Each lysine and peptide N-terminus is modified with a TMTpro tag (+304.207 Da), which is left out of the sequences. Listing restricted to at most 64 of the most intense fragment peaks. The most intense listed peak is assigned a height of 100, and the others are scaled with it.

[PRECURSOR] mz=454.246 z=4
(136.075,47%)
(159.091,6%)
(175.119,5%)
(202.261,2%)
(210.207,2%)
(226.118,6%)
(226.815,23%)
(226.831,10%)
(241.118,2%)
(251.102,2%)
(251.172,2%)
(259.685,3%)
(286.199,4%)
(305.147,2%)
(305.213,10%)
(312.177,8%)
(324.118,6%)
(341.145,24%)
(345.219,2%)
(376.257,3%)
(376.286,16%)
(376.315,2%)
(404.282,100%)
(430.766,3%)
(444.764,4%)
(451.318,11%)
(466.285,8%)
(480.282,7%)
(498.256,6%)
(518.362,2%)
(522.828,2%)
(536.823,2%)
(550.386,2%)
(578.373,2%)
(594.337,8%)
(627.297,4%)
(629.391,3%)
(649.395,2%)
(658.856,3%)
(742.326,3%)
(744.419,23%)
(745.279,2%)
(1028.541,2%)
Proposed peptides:
- DRIQAALDEWHR | 0.99
Monoisotopic mass: 1812.9556 Da | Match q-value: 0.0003 | Measured neutral mass: 1812.955 Da | Residues the ladder does not order: D1-I3, Q4-A5
Fragment matches: 159.091 immonium W, 175.119 y1+, 241.118 y3-NH3++, 305.147 y4-H2O++, 305.213 tag ion, 312.177 y2+, 345.219 b3++, 444.764 b5++, 480.282 b6++, 498.256 y3+, 536.823 b7++, 594.337 b8++, 627.297 y4+, 658.856 b9++, 742.326 y5+

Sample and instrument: Protein cleavage by trypsin. What were the spectra measured on? Orbitrap Fusion Lumos.